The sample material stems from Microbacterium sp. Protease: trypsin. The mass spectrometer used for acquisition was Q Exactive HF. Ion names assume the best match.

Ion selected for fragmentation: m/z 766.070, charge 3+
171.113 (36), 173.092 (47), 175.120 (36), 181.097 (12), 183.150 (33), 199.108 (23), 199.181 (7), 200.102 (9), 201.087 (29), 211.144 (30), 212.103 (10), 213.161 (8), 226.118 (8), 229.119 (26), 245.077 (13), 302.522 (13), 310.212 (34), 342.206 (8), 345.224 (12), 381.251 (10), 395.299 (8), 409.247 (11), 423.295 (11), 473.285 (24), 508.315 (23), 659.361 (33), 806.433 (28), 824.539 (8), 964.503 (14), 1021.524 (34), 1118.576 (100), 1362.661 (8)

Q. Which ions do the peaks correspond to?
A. 175.120 (y1), 345.224 (y3), 473.285 (y4), 659.361 (y5), 806.433 (y6), 964.503 (y8), 1021.524 (y9), 1118.576 (y10), 1362.661 (y12), 201.087 (b2), 173.092 (a2), 171.113 (internal GL), 181.097 (internal PT-H2O), 183.150 (internal PI-CO), 199.108 (internal PT), 211.144 (internal PI), 212.103 (internal PGG), 213.161 (internal IV), 229.119 (internal LD), 245.077 (internal DE), 310.212 (internal PIV), 409.247 (internal PTPI), 423.295 (internal PIVL), 508.315 (internal PTPIV)

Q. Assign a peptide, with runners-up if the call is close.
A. AEPTPIVLLDEPGGTFWQGLR
Chance of being right: 99%

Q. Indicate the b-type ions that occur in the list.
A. b2.